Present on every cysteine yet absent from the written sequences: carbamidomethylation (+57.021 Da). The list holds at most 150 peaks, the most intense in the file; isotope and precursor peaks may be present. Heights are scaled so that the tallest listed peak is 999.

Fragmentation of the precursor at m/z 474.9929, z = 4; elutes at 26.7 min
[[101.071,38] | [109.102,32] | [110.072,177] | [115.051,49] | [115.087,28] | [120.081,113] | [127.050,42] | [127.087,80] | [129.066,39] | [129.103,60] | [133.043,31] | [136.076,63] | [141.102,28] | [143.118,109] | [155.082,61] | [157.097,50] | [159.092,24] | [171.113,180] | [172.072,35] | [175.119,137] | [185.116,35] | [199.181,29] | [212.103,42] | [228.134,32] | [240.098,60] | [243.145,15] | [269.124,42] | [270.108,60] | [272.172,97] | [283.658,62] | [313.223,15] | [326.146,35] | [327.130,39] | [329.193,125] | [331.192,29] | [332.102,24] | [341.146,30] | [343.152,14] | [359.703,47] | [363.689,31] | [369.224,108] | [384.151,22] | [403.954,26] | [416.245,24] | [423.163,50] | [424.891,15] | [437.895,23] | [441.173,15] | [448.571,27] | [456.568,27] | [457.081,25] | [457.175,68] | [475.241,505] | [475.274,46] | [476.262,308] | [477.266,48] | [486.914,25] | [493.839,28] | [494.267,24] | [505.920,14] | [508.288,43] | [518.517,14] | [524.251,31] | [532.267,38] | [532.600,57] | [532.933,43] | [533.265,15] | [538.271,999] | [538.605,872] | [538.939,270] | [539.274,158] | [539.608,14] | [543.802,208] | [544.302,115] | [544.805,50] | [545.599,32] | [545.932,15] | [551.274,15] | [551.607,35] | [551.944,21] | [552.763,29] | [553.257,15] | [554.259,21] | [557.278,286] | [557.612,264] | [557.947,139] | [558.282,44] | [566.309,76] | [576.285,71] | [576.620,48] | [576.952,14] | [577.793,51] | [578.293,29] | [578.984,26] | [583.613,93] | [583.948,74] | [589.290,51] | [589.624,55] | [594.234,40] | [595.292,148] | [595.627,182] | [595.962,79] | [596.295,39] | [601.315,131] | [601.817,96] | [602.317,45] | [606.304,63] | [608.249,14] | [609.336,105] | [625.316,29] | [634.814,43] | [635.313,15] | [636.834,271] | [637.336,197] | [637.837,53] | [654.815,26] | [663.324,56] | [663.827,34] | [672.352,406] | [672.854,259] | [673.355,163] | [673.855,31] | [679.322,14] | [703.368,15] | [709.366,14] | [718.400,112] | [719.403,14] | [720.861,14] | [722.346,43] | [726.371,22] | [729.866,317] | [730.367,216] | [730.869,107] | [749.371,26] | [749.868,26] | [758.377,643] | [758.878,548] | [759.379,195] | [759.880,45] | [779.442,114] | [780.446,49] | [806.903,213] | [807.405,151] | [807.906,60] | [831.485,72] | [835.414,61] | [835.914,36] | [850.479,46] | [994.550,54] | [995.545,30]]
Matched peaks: 101.071 = imm Q, 110.072 = imm H, 115.051 = internal-GG, 120.081 = imm F, 127.087 = internal-GP-CO, 143.118 = a2, 155.082 = internal-GP, 171.113 = b2, 172.072 = internal-GGG, 175.119 = y1, 212.103 = internal-GGP, 228.134 = b3, 269.124 = internal-GGGP, 270.108 = internal-PGD, 283.658 = y4 2+, 327.130 = internal-GPGD, 341.146 = internal-PGDA, 424.891 = y10 3+, 448.571 = y11 3+, 486.914 = y12 3+, 494.267 = y7 2+, 505.920 = y13 3+, 538.271 = y14 3+, 538.605 = y14 3+ M+1, 538.939 = y14 3+ M+2, 539.274 = y14 3+ M+3, 543.802 = y8 2+, 544.302 = y8 2+ M+1, 544.805 = y8 2+ M+2, 554.259 = b7, 557.278 = y15 3+, 557.612 = y15 3+ M+1, 557.947 = y15 3+ M+2, 558.282 = y15 3+ M+3, 566.309 = y4, 576.285 = y16 3+, 576.620 = y16 3+ M+1, 576.952 = y16 3+ M+2, 595.292 = y17 3+, 595.627 = y17 3+ M+1, 595.962 = y17 3+ M+2, 596.295 = y17 3+ M+3, 601.315 = y9 2+, 601.817 = y9 2+ M+1, 602.317 = y9 2+ M+2, 636.834 = y10 2+, 637.336 = y10 2+ M+1, 637.837 = y10 2+ M+2, 672.352 = y11 2+, 672.854 = y11 2+ M+1, 673.355 = y11 2+ M+2, 673.855 = y11 2+ M+3, 703.368 = y5, 720.861 = y12-H2O 2+, 729.866 = y12 2+, 730.367 = y12 2+ M+1, 730.869 = y12 2+ M+2, 749.371 = y13-H2O 2+, 749.868 = y13-H2O 2+ M+1, 758.377 = y13 2+, 758.878 = y13 2+ M+1, 759.379 = y13 2+ M+2, 759.880 = y13 2+ M+3, 806.903 = y14 2+, 807.405 = y14 2+ M+1, 807.906 = y14 2+ M+2, 835.414 = y15 2+, 835.914 = y15 2+ M+1
Shortlist: {"IGGGPGDAADVQRHPFFR": 0.99}
Mods: none
Elemental formula: C84H125N27O24
Monoisotopic mass: 1895.9391 Da
Error: +1.8 ppm
Intensity explained: 71%
Bonds covered: 14 of 17
Protein match: Ribosomal protein S6 kinase beta-2 (RPS6KB2, Q9UBS0)
Position in protein: 312-329
Protein's organism: Homo sapiens
Neutral mass: 1895.942 Da

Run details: Origin (species): Homo sapiens. Recorded for this sample: strain: U2OS; material: cells; method: Q Exactive HF; fraction: F5. Enzyme used for proteolysis: trypsin. The fragments were produced by HCD.